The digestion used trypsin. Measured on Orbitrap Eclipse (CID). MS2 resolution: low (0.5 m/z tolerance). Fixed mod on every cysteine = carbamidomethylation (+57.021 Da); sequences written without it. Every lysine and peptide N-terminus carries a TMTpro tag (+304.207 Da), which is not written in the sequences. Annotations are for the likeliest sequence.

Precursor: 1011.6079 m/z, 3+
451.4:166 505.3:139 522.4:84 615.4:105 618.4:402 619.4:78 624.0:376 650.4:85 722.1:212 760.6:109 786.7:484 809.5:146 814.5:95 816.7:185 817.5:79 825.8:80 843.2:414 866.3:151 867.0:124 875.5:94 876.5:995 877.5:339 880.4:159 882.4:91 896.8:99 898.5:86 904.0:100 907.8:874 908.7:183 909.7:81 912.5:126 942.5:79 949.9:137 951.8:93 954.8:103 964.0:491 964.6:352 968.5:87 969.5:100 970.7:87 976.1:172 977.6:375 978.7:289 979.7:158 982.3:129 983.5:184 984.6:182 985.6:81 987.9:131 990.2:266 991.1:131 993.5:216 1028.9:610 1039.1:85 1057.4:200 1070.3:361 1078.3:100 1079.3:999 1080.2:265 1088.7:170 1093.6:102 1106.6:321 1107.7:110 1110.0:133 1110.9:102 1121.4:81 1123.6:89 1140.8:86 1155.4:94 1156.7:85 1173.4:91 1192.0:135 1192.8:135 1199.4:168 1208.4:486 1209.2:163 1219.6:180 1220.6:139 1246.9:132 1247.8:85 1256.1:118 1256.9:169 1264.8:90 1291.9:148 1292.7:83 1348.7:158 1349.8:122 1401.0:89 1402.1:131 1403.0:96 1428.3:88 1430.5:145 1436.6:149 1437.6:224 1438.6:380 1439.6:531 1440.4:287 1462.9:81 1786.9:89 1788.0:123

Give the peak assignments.
m/z 451.4: y1+ +K
m/z 522.4: y2+ +A
m/z 650.4: y3+ +Q
m/z 876.5: y5+ +PE
m/z 977.6: y6+ +T
m/z 1106.6: y7+ +E
m/z 1219.6: y8+ +I
m/z 1348.7: y9+ +E
m/z 1786.9: y13+
m/z 1110.0: y14++ +K
m/z 1208.4: y16++ +PV
m/z 1264.8: y17++ +L
m/z 505.3: b2+ +SL
m/z 618.4: b3+ +L
m/z 814.5: b5+ +PV
m/z 1246.9: b6+ +K
m/z 624.0: b6++
m/z 722.1: b8++ +PV
m/z 786.7: b9++ +E
m/z 843.2: b10++ +I
m/z 907.8: b11++ +E
m/z 964.0: b12++ +I
m/z 1028.9: b13++ +E
m/z 1079.3: b14++ +T
m/z 1291.9: b18++
m/z 1070.3: b14-H2O++
m/z 619.4: b3+ 13C
m/z 877.5: y5+ 13C
m/z 978.7: y6+ 13C
m/z 1107.7: y7+ 13C
m/z 1220.6: y8+ 13C
m/z 1247.8: b6+ 13C
m/z 1349.8: y9+ 13C

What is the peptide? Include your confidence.
SLLPVKPVEIEIETPEQAK
Assignment confidence: 0.99